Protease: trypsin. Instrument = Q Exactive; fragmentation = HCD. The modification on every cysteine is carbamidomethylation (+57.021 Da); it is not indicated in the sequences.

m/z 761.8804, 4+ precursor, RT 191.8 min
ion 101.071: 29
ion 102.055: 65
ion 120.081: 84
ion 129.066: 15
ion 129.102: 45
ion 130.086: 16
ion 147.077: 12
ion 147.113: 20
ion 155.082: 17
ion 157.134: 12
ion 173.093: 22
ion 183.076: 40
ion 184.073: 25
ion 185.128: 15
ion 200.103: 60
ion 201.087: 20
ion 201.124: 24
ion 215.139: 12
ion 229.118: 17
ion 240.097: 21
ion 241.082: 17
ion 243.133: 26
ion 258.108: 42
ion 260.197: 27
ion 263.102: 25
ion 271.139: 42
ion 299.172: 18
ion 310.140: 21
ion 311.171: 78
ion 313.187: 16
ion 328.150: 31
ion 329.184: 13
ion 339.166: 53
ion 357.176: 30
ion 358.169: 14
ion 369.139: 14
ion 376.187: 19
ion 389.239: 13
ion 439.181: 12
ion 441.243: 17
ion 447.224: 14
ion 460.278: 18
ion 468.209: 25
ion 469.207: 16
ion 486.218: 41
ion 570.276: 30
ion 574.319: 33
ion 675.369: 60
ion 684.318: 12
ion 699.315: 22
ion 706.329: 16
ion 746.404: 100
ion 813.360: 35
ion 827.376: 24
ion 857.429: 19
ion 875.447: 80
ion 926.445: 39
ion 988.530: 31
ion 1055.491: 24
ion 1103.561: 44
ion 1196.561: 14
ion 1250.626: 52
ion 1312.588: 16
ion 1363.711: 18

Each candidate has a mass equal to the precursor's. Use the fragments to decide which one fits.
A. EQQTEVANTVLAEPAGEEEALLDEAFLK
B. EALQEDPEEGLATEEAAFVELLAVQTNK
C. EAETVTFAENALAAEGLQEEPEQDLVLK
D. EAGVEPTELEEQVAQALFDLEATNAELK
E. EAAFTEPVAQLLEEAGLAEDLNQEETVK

Candidate D: EAGVEPTELEEQVAQALFDLEATNAELK.

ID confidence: 99%
Fragment ions: 101.071 (Imm-Q), 102.055 (a1), 120.081 (Imm-F), 129.066 (int AG), 129.102 (y1-H2O), 130.086 (y1-NH3), 147.113 (y1), 157.134 (int AL-CO), 173.093 (a2), 183.076 (b2-H2O), 185.128 (int AL), 200.103 (int AQ), 201.087 (b2), 201.124 (int VE-CO), 215.139 (int EL-CO), 229.118 (int VE), 240.097 (b3-H2O), 243.133 (int EL), 258.108 (b3), 260.197 (y2), 263.102 (int FD), 271.139 (int AQA), 299.172 (int QVA), 310.140 (int EPT-H2O), 313.187 (int QAL), 328.150 (int EPT), 329.184 (y6-H2O++), 339.166 (b4-H2O), 357.176 (b4), 358.169 (int ATNA), 376.187 (int LFD), 389.239 (y3), 447.224 (int ALFD), 460.278 (y4), 468.209 (b5-H2O), 486.218 (b5), 570.276 (int PTELE), 574.319 (y5), 675.369 (y6), 684.318 (b7), 699.315 (int PTELEE), 746.404 (y7), 813.360 (b8), 857.429 (y8-H2O), 875.447 (y8), 926.445 (b9), 988.530 (y9), 1055.491 (b10), 1103.561 (y10), 1250.626 (y11), 1312.588 (b12), 1363.711 (y12)